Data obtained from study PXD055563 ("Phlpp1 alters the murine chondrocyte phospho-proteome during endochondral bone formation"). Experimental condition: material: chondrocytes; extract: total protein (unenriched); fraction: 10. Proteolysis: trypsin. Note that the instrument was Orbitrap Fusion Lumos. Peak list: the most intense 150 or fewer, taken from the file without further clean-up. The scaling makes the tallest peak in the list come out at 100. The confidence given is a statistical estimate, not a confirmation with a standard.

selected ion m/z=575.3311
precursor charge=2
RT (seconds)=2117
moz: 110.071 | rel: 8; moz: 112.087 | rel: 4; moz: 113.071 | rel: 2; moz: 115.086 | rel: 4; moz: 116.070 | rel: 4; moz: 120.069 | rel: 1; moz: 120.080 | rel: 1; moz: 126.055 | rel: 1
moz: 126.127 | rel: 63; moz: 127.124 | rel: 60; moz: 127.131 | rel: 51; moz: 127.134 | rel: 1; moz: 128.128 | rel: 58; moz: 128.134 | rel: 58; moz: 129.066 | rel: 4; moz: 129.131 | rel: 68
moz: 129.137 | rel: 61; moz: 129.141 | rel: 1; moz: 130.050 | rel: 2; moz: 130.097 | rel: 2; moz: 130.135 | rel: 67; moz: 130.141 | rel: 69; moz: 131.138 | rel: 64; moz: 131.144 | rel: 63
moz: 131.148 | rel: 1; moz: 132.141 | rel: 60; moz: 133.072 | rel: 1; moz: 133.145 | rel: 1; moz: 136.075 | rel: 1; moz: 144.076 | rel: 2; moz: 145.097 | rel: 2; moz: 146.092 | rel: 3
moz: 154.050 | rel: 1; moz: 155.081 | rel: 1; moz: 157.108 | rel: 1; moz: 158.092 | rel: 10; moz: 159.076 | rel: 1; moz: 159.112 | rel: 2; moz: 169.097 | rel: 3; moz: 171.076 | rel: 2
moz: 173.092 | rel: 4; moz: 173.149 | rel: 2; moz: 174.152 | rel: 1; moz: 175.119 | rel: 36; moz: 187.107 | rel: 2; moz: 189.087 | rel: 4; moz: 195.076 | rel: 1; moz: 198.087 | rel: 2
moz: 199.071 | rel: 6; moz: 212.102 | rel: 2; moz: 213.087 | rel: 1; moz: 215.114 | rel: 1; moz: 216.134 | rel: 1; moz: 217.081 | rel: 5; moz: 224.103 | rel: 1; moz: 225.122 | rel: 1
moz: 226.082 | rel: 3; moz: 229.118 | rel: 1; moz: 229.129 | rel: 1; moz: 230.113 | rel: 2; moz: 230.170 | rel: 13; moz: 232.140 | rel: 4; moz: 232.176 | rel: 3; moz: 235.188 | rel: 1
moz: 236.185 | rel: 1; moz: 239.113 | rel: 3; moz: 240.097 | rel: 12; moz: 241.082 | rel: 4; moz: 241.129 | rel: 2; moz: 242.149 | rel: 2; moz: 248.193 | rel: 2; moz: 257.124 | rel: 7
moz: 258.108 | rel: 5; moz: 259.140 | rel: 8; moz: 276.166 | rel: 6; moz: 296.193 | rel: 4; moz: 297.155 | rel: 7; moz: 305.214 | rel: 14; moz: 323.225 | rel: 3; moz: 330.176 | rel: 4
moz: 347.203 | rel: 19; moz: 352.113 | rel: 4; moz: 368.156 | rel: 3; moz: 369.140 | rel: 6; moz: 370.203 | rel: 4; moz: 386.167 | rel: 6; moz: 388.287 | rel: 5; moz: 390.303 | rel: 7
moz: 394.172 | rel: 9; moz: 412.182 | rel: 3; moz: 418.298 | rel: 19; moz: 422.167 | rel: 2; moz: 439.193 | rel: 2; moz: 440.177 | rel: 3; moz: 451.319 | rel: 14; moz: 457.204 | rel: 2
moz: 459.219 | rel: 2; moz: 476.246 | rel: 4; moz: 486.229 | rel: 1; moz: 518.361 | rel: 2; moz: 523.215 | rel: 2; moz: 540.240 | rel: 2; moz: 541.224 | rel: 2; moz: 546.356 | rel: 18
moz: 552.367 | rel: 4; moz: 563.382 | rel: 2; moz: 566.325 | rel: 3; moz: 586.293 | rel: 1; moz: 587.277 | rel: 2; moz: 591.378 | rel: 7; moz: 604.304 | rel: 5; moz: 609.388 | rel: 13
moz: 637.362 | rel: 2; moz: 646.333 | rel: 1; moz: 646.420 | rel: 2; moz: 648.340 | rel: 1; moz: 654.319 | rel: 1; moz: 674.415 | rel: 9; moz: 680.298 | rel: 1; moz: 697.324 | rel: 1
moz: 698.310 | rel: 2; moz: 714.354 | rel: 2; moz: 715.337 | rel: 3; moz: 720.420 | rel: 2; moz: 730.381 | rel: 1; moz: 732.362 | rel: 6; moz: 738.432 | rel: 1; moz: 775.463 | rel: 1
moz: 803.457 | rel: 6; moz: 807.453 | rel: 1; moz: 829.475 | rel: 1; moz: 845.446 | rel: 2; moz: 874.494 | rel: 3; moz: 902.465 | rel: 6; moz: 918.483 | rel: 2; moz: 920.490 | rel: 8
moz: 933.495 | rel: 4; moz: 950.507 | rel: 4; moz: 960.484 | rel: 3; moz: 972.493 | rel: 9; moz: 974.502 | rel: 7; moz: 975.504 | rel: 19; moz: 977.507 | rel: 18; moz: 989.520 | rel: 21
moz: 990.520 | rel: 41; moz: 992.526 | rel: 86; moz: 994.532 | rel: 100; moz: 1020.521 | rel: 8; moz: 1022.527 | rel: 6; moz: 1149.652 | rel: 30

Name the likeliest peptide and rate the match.
1) [+304.2071]-LQQEATR, 0.99

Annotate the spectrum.
130.14 → reporter ion
129.13 → reporter ion
130.14 → reporter ion
131.14 → reporter ion
126.13 → reporter ion
131.14 → reporter ion
129.14 → reporter ion
132.14 → reporter ion
127.12 → reporter ion
128.13 → reporter ion
128.13 → reporter ion
127.13 → reporter ion
175.12 → y1
1149.65 → p
418.30 → b1
347.20 → y3
546.36 → b2
305.21 → cleaved tag
158.09 → y1-NH3
674.42 → b3
259.14 → y2-NH3
390.30 → a1
803.46 → b4
732.36 → y6
276.17 → y2
386.17 → int QQE
604.30 → y5
112.09 → immonium R-NH3
330.18 → y3-NH3
476.25 → y4
368.16 → int QQE-H2O
566.33 → p-H2O++
874.49 → b5
715.34 → y6-NH3
646.42 → a3
587.28 → y5-NH3
457.20 → int QQEA
714.35 → y6-H2O
459.22 → y4-NH3
230.11 → y4-NH3++
518.36 → a2
157.11 → y1-H2O
586.29 → y5-H2O
131.15 → reporter ion
775.46 → a4
129.14 → reporter ion
133.15 → reporter ion
127.13 → reporter ion

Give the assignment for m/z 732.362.
Ion y6 is the peak at m/z 732.362: the last 6 residues (QQEATR), charge 1+.